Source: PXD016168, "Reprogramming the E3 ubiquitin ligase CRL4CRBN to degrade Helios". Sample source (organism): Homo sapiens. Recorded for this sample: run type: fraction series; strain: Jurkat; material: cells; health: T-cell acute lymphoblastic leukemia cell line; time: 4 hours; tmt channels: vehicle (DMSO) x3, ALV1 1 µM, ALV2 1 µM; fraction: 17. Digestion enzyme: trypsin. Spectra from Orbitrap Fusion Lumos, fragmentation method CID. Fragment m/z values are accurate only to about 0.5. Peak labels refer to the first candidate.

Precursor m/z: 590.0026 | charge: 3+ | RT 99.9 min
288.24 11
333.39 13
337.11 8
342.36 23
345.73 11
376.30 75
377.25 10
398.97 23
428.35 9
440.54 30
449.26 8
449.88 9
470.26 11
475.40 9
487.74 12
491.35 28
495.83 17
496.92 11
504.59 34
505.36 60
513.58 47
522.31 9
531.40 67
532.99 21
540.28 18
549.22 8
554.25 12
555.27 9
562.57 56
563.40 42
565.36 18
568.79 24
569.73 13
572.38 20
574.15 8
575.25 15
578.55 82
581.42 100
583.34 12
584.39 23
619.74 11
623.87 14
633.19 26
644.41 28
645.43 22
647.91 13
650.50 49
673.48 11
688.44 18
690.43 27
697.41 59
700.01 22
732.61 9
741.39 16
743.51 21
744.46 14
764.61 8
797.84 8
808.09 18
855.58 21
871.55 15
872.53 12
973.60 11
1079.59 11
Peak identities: y2 = 288.24, y4 = 531.40, y5 = 644.41, y6 = 743.51, y7 = 871.55, b4++ = 342.36, b5++ = 398.97, b6++ = 449.26, b7++ = 513.58, b8++ = 562.57, b9++ = 619.74, b12++ = 797.84, b7-H2O++ = 504.59, parent-H2O+++ = 584.39
Proposed peptide: (tmt)-THSQLTQVINELR
Assignment confidence: 99%
Competing matches: none
PTMs: a TMT 6/10/11-plex tag on the N-terminus | Theoretical neutral mass: 1766.9842 Da | Precursor mass error: +1.0 ppm